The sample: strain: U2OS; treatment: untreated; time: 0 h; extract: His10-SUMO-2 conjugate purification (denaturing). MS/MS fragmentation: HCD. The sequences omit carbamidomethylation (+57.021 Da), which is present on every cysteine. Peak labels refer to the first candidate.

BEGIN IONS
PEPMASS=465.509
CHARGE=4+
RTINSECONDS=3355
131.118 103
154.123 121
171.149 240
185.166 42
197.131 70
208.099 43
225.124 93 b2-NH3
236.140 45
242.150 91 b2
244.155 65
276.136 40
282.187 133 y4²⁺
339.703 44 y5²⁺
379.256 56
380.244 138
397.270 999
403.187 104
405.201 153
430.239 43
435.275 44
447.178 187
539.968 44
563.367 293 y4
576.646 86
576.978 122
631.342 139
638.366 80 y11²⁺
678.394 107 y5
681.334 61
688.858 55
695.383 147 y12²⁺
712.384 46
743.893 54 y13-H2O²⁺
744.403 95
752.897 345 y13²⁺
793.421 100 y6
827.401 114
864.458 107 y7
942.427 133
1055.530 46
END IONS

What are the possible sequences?
LQIDNARLAADDFRLK, 99%

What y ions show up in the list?
y4, y5, y6, y7, y11, y12 and y13.

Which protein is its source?
Keratin, type I cytoskeletal 28 (KRT28, Q7Z3Y7), residues 163 to 178 (other genes whose proteins hold it: 1).

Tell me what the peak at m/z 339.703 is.
Ion y5²⁺ is the peak at m/z 339.703: the last 5 residues (DFRLK), charge 2+.

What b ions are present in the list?
b2.